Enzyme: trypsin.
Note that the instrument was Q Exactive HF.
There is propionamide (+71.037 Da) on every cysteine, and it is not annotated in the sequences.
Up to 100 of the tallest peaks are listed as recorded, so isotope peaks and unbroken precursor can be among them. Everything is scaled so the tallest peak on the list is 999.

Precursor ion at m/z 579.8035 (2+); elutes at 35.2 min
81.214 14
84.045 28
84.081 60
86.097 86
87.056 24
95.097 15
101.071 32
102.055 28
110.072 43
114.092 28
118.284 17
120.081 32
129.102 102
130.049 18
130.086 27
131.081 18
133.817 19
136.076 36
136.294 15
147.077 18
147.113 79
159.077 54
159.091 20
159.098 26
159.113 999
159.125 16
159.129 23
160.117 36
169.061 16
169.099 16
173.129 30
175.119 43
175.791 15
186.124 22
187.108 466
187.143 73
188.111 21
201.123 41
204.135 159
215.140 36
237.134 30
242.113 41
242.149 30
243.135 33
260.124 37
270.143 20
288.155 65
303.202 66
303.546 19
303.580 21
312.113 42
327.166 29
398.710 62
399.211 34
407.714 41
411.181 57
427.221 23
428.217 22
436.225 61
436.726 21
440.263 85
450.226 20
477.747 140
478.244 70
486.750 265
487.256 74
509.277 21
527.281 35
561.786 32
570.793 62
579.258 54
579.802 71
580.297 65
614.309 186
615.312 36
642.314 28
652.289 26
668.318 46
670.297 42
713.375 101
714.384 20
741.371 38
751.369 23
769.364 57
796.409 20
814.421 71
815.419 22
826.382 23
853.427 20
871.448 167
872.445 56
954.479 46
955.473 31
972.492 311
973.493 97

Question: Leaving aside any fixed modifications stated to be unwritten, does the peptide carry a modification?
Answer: No, none to report.

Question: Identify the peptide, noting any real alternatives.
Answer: SVTGTVCHVGK 99%

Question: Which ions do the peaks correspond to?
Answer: immonium K-NH3 at 84.08, immonium H at 110.07, y1-H2O at 129.10, y1-NH3 at 130.09, int TG-CO at 131.08, y1 at 147.11, int TG at 159.08, a2 at 159.11, a2 M+1 at 160.12, b2-H2O at 169.10, int VT-CO at 173.13, y2-H2O at 186.12, b2 at 187.11, b2 M+1 at 188.11, int VT at 201.12, y2 at 204.14, int HV at 237.13, int TGT-H2O at 242.11, int TGT at 260.12, b3-H2O at 270.14, b3 at 288.16, y3 at 303.20, int CH at 312.11, b4-H2O at 327.17, y7-H2O 2+ at 398.71, y7-H2O 2+ M+1 at 399.21, y7 2+ at 407.71, int VCH at 411.18, y8-H2O 2+ at 427.22, b5-H2O at 428.22, y8 2+ at 436.23, y8 2+ M+1 at 436.73, y4 at 440.26, y9-H2O 2+ at 477.75, y9-H2O 2+ M+1 at 478.24, y9 2+ at 486.75, y9 2+ M+1 at 487.26, b6-H2O at 527.28, parent-H2O 2+ at 570.79, parent 2+ at 579.80, y5 at 614.31, y5 M+1 at 615.31, y6 at 713.38, y6 M+1 at 714.38, y7-H2O at 796.41, y7 at 814.42, y7 M+1 at 815.42, y8-H2O at 853.43, y8 at 871.45, y8 M+1 at 872.45, y9-H2O at 954.48, y9 at 972.49, y9 M+1 at 973.49